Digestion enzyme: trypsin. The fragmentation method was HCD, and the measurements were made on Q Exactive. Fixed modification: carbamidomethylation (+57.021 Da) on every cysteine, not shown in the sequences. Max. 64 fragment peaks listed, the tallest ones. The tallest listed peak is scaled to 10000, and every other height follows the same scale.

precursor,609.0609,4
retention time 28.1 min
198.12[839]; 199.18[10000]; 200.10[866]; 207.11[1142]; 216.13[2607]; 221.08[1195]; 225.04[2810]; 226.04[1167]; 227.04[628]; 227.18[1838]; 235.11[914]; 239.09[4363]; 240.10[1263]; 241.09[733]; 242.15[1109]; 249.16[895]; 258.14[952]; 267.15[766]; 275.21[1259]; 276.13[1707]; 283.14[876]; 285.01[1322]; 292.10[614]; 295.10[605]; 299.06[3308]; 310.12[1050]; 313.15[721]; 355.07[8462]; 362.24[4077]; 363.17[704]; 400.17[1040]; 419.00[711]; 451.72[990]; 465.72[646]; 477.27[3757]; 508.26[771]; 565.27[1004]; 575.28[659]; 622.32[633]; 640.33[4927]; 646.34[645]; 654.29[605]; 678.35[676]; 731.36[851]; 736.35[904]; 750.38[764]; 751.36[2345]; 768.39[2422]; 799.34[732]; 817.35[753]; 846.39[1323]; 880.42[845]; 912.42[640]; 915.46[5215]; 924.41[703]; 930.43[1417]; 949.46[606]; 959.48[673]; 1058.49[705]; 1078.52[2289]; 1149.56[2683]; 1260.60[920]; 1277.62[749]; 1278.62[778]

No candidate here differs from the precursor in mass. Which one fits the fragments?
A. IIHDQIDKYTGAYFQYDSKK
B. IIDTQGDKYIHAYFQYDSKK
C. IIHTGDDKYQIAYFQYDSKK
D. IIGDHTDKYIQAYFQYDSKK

The answer is D, IIGDHTDKYIQAYFQYDSKK. Matched fragment ions of the b and y series: 12 for A, 12 for B, 12 for C and 14 for D.

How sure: 99%
Marked peaks: internal SK-H2O = 198.12, a2 = 199.18, internal QA = 200.10, internal AY-CO = 207.11, internal SK = 216.13, b2 = 227.18, internal AY = 235.11, internal IQ = 242.15, y2 = 275.21, internal FQ = 276.13, internal GDH = 310.12, y3 = 362.24, internal QAY = 363.17, y4 = 477.27, y9++ = 575.28, y5-H2O = 622.32, y5 = 640.33, b12++ = 678.35, y18+++ = 736.35, y6-H2O = 750.38, y6-NH3 = 751.36, y6 = 768.39, y7 = 915.46, y15++ = 949.46, y8 = 1078.52, y9 = 1149.56, y10-NH3 = 1260.60, y10 = 1277.62, y10 M+1 = 1278.62